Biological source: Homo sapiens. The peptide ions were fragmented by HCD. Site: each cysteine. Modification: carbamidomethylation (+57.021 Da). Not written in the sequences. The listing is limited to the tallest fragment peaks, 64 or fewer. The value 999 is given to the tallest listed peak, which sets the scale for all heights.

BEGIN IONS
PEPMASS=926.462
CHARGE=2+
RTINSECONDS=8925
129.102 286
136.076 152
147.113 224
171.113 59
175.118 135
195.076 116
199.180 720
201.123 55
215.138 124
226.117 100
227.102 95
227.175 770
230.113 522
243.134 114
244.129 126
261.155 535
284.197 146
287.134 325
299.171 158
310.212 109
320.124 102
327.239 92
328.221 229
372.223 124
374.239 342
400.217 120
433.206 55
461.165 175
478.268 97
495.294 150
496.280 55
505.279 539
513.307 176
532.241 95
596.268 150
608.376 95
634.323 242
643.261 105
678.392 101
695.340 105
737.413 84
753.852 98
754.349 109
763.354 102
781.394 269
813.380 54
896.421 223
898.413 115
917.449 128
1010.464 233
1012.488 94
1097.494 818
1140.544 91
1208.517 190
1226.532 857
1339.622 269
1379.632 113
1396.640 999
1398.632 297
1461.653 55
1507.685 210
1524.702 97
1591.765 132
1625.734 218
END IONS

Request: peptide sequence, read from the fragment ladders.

The precursor at m/z 926.462 with charge 2+ has a neutral mass of 1850.909 Da.

Reading the y ions from the C-terminus, with water plus a proton (19.018) as the start:
y1 147.113: +128.095 = K
y2 261.155: +114.042 = N
y3 374.239: +113.084 = L/I
y4 505.279: +131.040 = M
y5 634.323: +129.044 = E
y6 781.394: +147.071 = F
y7 896.421: +115.027 = D
y8 1010.464: +114.043 = N
y9 1097.494: +87.030 = S
y10 1226.532: +129.038 = E
y11 1339.622: +113.090 = L/I
y12 1396.640: +57.018 = G
y13 1524.702: +128.062 = Q
y14 1625.734: +101.032 = T
Intact peptide (MH+) less the final y ion: 226.18 = a mass that would fit L/I + L/I

From the N-terminus, the b series, with one proton (1.007) as its origin:
b2 227.175: +226.168 = a mass that would fit L/I + L/I
b3 328.221: +101.046 = T
b5 513.307: +185.086 = a gap that fits A + N, or G + Q (order open)
b? 1591.765: +1078.458 = an unread stretch
The gap from the last b ion to the whole peptide (MH+, less water) is 242.14, which corresponds to a gap that fits E + L/I, or K + N (order open)

From these steps alone: (226.168 Da)TQGLESNDFEMLNK. Leu and Ile weigh the same, so both are written L.

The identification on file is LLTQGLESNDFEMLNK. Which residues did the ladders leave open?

226.168: LL, 226.168 by calculation
The whole peptide comes to 1850.908 Da, against 1850.909 measured.

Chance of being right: 99%
Fragment assignments: 147.113 (y1 +K) | 261.155 (y2 +N) | 374.239 (y3 +L) | 505.279 (y4 +M) | 634.323 (y5 +E) | 781.394 (y6 +F) | 896.421 (y7 +D) | 1010.464 (y8 +N) | 1097.494 (y9 +S) | 1226.532 (y10 +E) | 1339.622 (y11 +L) | 1396.640 (y12 +G) | 1524.702 (y13 +Q) | 1625.734 (y14 +T) | 813.380 (y14^2) | 227.175 (b2 +LL) | 328.221 (b3 +T) | 513.307 (b5 +QG) | 1591.765 (b14) | 129.102 (y1-18) | 244.129 (y2-17) | 1208.517 (y10-18) | 1507.685 (y13-17) | 753.852 (y13-18^2) | 754.349 (y13-17^2) | 310.212 (b3-18) | 495.294 (b5-18) | 496.280 (b5-17) | 608.376 (b6-18) | 737.413 (b7-18) | 1461.653 (b13-17) | 199.180 (a2) | 917.449 (precursor-18^2) | 171.113 (internal-GL) | 215.138 (internal-LT) | 230.113 (internal-TQ) | 243.134 (internal-LE) | 287.134 (internal-TQG) | 299.171 (internal-QGL) | 400.217 (internal-LTQG)